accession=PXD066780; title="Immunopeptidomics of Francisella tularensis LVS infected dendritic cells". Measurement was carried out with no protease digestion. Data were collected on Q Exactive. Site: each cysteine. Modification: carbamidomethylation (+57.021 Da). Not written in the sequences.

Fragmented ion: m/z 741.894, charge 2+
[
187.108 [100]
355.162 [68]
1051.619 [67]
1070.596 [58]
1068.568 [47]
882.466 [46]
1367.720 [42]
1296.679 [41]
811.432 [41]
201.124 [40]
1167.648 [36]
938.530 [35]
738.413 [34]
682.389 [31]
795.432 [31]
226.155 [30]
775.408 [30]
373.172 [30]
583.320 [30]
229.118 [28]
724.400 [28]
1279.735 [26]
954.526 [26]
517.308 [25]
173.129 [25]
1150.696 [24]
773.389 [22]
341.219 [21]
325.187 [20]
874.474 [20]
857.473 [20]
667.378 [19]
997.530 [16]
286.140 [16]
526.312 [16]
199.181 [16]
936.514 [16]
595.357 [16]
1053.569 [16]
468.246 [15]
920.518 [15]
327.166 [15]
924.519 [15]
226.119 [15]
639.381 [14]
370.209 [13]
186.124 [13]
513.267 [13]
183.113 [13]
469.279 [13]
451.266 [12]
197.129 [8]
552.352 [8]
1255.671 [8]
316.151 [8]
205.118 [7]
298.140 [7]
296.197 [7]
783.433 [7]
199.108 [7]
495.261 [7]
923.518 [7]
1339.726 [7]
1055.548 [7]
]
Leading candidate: GDISISGPKVNVEAP
Posterior probability: 0.99
PTMs: none; Molecular formula: C64H107N17O23; Monoisotopic mass: 1481.7726 Da; Matched intensity: 36%; Bond coverage: 8 of 14; Source protein: AHNAK nucleoprotein (Ahnak, E9Q616); Protein positions: 656-670; Stretches of unproven order: G1-I3, S6-V10
Ion assignments:
- y2, 187.108
- y3, 316.151
- y10, 997.530
- b3, 286.140
- b4, 373.172
- b10, 954.526
- b11, 1068.568
- b12, 1167.648
- b13, 1296.679
- b14, 1367.720
- y3-H2O, 298.140
- y7-H2O, 738.413
- b4-H2O, 355.162
- b5-H2O, 468.246
- b10-H2O, 936.514
- a14, 1339.726
- internal-SGPK, 370.209
- internal-PKVNVE, 667.378